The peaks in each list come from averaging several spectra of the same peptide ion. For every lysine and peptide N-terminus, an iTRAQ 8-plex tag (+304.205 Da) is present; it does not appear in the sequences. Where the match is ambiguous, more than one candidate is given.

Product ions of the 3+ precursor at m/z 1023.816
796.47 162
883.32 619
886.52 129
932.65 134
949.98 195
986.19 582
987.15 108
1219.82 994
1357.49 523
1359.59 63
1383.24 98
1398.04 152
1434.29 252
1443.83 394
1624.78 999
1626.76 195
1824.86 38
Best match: AYGAEGHQEPTPGLGGGSTDAPTPSGDAPA
Estimated probability: 0.60
Alternatives: something unlisted, 0.40
Matched peaks: 883.32 = y10, 1357.49 = y16, 1624.78 = y19, 796.47 = b5, 986.19 = b18^2, 1219.82 = b23-H2O^2, 1398.04 = b27-H2O^2 or b27-NH3^2

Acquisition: The biological source of the sample is Arabidopsis thaliana. Method used for fragmentation: CID. Low-resolution MS/MS; allow 0.5 m/z on fragment masses.